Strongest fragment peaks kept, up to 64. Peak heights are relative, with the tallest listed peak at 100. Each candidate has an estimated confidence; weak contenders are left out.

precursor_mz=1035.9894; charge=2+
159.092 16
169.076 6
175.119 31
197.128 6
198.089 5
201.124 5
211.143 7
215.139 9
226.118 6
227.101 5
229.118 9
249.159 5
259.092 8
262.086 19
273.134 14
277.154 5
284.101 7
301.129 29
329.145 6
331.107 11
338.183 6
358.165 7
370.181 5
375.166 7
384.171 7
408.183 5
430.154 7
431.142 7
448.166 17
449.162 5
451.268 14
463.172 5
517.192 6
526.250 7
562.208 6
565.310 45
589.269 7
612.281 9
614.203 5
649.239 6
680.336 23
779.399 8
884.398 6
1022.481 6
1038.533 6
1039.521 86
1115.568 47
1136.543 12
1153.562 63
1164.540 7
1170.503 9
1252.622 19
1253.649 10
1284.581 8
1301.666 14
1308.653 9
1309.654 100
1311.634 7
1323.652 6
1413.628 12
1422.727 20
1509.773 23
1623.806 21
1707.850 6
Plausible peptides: {"NWM[Oxidation]NSIGVNPYVN[Deamidated]NLYR": "very likely, 90%", "NWM[Oxidation]NSIGVNPYVNN[Deamidated]LYR": "long shot, 10%"}
The site of the modification is ambiguous.
PTMs: oxidation on M3 and deamidation on N13
Elemental formula: C92H135N25O28S
Theoretical neutral mass: 2069.9629 Da
Matched intensity: 69%
Cleavages seen: 14 of 16
Precursor neutral mass: 2069.964 Da
Order not shown by the fragments: N1-W2, P10-Y11
Fragment ions (best match): [(175.119, "y1+"), (338.183, "y2+"), (451.268, "y3+"), (565.310, "y4+"), (680.336, "y5+"), (779.399, "y6+"), (1039.521, "y8+"), (1153.562, "y9+"), (1252.622, "y10+"), (1309.654, "y11+"), (1422.727, "y12+"), (1509.773, "y13+"), (1623.806, "y14+"), (301.129, "b2+"), (448.166, "b3+"), (562.208, "b4+"), (649.239, "b5+"), (1022.481, "y8-NH3+"), (1136.543, "y9-NH3+"), (284.101, "b2-NH3+"), (430.154, "b3-H2O+"), (431.142, "b3-NH3+"), (273.134, "a2+"), (201.124, "int(SI)"), (249.159, "int(LY-CO)"), (262.086, "int(M[Oxidation]N)"), (277.154, "int(LY)"), (329.145, "int(VN[Deamidated]N)"), (375.166, "int(NPY)"), (159.092, "imm(W)")]

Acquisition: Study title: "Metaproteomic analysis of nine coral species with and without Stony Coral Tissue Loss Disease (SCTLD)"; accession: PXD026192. Sample details: organism: Meandrina meandrites; material: coral nubbin (tissue with skeleton). Protein cleavage by trypsin. Recorded on Orbitrap Fusion Lumos.